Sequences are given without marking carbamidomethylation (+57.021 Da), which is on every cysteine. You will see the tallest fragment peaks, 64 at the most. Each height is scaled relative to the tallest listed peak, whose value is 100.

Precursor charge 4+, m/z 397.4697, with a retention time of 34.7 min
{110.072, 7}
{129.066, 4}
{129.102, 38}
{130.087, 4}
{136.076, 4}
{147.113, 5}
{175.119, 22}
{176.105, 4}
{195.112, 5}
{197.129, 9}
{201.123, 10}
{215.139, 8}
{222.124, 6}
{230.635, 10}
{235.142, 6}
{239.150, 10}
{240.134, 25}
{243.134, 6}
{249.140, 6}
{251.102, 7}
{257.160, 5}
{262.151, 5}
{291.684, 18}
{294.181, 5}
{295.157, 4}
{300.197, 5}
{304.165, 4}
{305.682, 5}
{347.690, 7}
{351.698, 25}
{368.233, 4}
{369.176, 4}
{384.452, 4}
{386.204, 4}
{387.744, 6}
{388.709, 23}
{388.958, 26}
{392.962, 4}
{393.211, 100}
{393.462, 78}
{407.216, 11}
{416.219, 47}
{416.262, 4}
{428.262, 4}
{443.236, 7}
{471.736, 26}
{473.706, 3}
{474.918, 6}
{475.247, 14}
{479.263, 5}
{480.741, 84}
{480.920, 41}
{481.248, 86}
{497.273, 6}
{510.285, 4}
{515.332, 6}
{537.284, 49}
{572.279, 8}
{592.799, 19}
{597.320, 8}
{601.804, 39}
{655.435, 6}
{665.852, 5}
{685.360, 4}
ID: KQKELEELERER (0.99)
Monoisotopic mass: 1585.8424 Da; Precursor error: +4.6 ppm; Backbone bonds with an ion: 10 of 11; Protein match: A-kinase anchor protein 17A (AKAP17A, Q02040); Position in protein: 305-316; Observed mass: 1585.850 Da
Annotated peaks: y1 at 175.119; internal EL-CO at 215.139; y3-NH3(2+) at 222.124; y3(2+) at 230.635; b2-H2O at 239.150; b2-NH3 at 240.134; internal EL at 243.134; b4-NH3(2+) at 249.140; b2 at 257.160; y4(2+) at 295.157; y2 at 304.165; b5-NH3(2+) at 305.682; y5(2+) at 351.698; b3-NH3 at 368.233; internal QKE at 386.204; precursor-H2O(4+) at 392.962; precursor-NH3(4+) at 393.211; precursor-NH3(4+) M+1 at 393.462; y6-H2O(2+) at 407.216; y6(2+) at 416.219; b7(2+) at 443.236; y7-H2O(2+) at 471.736; y7(2+) at 480.741; y7(2+) M+1 at 481.248; b4-NH3 at 497.273; y8(2+) at 537.284; y4-NH3 at 572.279; y9-H2O(2+) at 592.799; y9(2+) at 601.804; y10(2+) at 665.852; y5-NH3 at 685.360

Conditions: Sample source (organism): Homo sapiens. Sample details: strain: HEK293T; material: cells. Cleaved with trypsin. Peptide fragmentation: HCD.